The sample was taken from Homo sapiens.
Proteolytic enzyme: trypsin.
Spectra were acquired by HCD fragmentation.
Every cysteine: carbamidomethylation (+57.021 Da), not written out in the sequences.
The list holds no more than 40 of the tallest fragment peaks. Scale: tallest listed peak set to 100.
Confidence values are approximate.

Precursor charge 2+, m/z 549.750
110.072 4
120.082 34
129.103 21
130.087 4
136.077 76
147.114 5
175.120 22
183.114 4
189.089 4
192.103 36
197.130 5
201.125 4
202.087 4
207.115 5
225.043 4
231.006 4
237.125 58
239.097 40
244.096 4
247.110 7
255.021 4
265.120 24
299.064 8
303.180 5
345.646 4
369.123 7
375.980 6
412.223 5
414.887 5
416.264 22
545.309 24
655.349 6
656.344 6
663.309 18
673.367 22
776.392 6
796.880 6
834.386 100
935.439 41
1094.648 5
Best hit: YTCQ[+0.9840]ELQR, probability 90%
Modifications: deamidation on Q4; Elemental formula: C45H71N13O17S; Monoisotopic mass: 1097.4812 Da; Bond coverage: 6 of 7; Protein: THO complex subunit 5 (THOC5, Q13769); Residues: 57-64; Taxon: Homo sapiens
Annotated peaks:
y(6) 834.386
Imm-Y 136.077
a(2) 237.125
y(7) 935.439
y(4) 545.309
b(2) 265.120
y(3) 416.264
y(1) 175.120
b(2)-H2O 247.110
y(5)-H2O 656.344
y(2) 303.180